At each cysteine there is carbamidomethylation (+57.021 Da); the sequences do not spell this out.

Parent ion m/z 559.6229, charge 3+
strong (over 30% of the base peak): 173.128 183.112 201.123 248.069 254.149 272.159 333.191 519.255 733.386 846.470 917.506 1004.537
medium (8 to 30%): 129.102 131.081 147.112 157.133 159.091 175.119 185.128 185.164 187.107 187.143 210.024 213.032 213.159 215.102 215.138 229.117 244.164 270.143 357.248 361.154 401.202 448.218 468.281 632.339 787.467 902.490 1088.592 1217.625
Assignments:
| m/z | ion |
|---|---|
| 175.119 | y1 +R |
| 787.467 | y6 |
| 902.490 | y7 +D |
| 1088.592 | y9 +SV |
| 1217.625 | y10 +E |
| 248.069 | b2 +SC |
| 361.154 | b3 +L |
Shortlist:
- SCLVESVDEELLKR, probability 90%
Molecular formula: C70H121N19O26S
Intensity explained: 10%
Bonds covered: 7 of 13
Order not shown by the fragments: S1-C2, S6-V7, E9-K13

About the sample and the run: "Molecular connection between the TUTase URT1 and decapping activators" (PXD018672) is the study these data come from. The sample is from Arabidopsis thaliana. Enzyme used for proteolysis: trypsin.